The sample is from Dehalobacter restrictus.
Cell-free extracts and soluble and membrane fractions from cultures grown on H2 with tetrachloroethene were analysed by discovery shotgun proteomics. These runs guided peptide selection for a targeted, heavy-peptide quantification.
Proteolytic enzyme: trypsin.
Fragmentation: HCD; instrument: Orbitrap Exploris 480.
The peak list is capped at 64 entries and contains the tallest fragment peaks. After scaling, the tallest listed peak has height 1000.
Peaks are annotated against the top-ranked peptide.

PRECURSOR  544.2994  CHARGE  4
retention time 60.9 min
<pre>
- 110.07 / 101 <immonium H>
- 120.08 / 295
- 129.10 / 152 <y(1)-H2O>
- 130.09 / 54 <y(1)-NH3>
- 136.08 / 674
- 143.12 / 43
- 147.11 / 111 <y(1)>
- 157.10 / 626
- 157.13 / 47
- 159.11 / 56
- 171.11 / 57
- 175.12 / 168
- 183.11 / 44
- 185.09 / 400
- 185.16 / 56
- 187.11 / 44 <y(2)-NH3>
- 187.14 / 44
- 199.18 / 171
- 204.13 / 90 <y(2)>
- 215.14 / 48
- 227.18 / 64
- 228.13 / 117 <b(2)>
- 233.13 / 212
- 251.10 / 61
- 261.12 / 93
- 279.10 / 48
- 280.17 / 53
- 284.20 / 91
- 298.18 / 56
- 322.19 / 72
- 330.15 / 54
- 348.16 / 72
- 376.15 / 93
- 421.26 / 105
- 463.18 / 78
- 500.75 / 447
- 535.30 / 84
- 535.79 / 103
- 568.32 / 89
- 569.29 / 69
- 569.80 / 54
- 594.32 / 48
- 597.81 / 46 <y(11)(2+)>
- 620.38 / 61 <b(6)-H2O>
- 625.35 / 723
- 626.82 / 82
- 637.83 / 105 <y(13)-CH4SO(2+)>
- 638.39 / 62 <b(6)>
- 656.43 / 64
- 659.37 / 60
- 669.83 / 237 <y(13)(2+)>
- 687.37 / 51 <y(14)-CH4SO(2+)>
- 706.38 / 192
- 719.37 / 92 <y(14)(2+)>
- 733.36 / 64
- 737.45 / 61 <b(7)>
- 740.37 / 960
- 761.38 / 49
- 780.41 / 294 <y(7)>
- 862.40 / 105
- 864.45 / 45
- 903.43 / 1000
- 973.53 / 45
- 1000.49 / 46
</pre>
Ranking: {"LNLPSIVVSGGPM[Oxidation]LPGRHEGK": "90%"}
PTMs: oxidation on M13
Formula: C95H160N28O28S
Calculated monoisotopic mass: 2173.1678 Da
Precursor error: +0.3 ppm
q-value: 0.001
Protein: Dihydroxy-acid dehydratase (ilvD, A0A857DJ01)
Protein positions: 133-153
Taxon: Dehalobacter restrictus
Measured neutral mass: 2173.168 Da
Residues the ladder does not order: L1-N2, L3-I6, S9-G10, G11-L14, P15-E19
Probably co-isolated: SPYDGFVFR (2+), giving y(1) 175.12, b(2) 185.09, y(2) 322.19, b(3) 348.16, y(3) 421.26, b(4) 463.18, y(4) 568.32, y(5) 625.35, y(6) 740.37, y(7) 903.43, y(8) 1000.49